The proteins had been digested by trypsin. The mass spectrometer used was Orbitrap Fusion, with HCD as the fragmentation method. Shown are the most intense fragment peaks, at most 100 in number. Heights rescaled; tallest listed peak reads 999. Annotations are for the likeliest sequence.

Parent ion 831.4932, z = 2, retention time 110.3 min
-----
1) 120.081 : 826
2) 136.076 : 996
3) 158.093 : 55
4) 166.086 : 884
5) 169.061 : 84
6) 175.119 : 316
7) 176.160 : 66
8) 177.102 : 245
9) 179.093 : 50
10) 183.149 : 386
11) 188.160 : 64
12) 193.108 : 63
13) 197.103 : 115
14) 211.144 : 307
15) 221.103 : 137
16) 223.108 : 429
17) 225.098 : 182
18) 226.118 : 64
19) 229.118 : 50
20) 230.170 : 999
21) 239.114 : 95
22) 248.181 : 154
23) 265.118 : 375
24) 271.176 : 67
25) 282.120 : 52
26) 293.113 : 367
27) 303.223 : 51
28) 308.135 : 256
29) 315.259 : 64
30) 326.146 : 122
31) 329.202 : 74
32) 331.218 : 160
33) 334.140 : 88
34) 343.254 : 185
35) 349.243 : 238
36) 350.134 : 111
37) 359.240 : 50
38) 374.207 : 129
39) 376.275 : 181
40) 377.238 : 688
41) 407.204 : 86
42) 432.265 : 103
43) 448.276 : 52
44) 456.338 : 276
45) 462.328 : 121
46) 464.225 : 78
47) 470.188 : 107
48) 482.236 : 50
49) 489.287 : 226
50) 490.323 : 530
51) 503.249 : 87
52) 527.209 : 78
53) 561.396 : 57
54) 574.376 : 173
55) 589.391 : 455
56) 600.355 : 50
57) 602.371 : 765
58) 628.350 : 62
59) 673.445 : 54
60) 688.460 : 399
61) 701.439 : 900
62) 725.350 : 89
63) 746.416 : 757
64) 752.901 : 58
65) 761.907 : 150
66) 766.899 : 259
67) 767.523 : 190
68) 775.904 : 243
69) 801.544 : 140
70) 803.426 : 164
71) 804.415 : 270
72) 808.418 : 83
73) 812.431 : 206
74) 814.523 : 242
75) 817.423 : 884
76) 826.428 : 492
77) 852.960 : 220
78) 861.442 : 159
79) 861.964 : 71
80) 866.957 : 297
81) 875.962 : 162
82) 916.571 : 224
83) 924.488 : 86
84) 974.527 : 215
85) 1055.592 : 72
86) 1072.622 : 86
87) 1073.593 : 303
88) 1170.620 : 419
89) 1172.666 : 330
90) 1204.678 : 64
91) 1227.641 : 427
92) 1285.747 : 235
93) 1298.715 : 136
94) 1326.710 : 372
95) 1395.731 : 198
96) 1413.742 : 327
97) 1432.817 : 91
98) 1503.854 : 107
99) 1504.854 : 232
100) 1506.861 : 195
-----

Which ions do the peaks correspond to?
y1+ +R = 175.119; y3+ +AL = 359.240; y7+ = 746.416; y8+ +D = 861.442; y9+ +I = 974.527; y10+ +V = 1073.593; y11+ +V = 1172.666; y12+ +I = 1285.747; b1+ +(+229.16)-F = 377.238; b2+ +I = 490.323; b3+ +V = 589.391; b4+ +V = 688.460; b5+ +I = 801.544; b6+ +D = 916.571; b9+ +SSN = 1204.678; y1-NH3+ = 158.093; y2-NH3+ = 271.176; y10-H2O+ = 1055.592; b8-H2O+ = 1072.622; a1+ = 349.243; a2+ = 462.328; a3+ = 561.396; imm F = 120.081; tag ion = 230.170

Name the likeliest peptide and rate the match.
(+229.16)-FIVVIDSSNVALR - confident, 99%

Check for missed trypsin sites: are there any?
The peptide contains none.